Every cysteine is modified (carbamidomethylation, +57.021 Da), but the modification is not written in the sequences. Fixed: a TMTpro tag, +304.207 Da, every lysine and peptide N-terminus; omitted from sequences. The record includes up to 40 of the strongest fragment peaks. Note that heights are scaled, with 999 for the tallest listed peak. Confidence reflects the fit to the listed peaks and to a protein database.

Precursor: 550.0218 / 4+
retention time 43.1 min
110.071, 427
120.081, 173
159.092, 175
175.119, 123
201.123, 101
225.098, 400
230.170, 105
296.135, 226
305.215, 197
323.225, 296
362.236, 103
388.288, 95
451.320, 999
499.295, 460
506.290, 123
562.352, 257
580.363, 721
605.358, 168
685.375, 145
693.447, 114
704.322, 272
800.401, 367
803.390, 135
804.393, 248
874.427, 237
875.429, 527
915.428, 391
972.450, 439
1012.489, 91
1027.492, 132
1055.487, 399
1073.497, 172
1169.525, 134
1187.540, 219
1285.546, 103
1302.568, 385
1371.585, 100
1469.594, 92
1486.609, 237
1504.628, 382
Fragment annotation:
- imm. H, 110.071
- imm. W, 159.092
- intact tag, 305.215
- b1, 362.236
- y1, 451.320
- b2, 499.295
- y2-18, 562.352
- y2, 580.363
- b3, 685.375
- y3, 693.447
- b4, 800.401
- b5, 915.428
- b6, 972.450
- b7-18, 1055.487
- b7, 1073.497
- b8-18, 1169.525
- b8, 1187.540
- b9-17, 1285.546
- b9, 1302.568
- b10-18, 1371.585
- b11-18, 1486.609
- b11, 1504.628
Shortlist:
#1 GHWDDGTNDSDLEK 99%
PTMs: only the fixed ones; Chemical formula: C81[13C]14H143N21[15N]4O34; Theoretical neutral mass: 2196.0580 Da; Precursor error: +0.0 ppm; Explained intensity: 66%; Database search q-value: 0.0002; Order taken from the database: S10-D11

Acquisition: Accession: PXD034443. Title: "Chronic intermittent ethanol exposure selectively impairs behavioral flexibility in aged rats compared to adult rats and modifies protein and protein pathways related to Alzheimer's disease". The biological source of the sample is Rattus norvegicus. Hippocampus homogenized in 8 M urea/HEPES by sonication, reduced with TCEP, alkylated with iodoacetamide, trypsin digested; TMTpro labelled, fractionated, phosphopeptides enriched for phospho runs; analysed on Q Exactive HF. Conditions of this sample: material: hippocampus; time: aged (70 weeks old at start); tmt mix: ethanol gavage and water gavage rats; fraction: 12. The digestion used trypsin. Acquisition was done on Q Exactive HF.